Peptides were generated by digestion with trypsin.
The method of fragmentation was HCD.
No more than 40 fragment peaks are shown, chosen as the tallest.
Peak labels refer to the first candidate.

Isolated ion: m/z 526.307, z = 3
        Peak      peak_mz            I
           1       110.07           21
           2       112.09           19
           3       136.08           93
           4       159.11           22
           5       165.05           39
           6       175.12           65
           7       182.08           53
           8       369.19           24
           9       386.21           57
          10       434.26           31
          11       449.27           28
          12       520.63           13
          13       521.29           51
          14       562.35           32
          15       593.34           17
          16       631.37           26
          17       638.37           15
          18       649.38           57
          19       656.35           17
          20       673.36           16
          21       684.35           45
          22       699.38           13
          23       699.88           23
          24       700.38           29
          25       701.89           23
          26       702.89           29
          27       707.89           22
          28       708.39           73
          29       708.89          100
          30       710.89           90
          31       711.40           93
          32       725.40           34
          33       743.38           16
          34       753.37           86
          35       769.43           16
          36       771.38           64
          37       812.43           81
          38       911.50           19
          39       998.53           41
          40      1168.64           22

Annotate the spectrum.
imm. R-NH3 = 112.09, y1 = 175.12, y3-NH3 = 369.19, y3 = 386.21, b2 = 449.27, p-NH3+++ = 520.63, b3 = 562.35, y11++ = 593.34, b4-H2O = 631.37, y5-NH3 = 638.37, b4 = 649.38, y6-NH3 = 725.40, y7-NH3 = 812.43, y8-NH3 = 911.50, y9-NH3 = 998.53, y11-NH3 = 1168.64

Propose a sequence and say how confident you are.
[TMTpro]-SGLSVSSLRPNR (0.99)

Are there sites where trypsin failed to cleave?
It has none.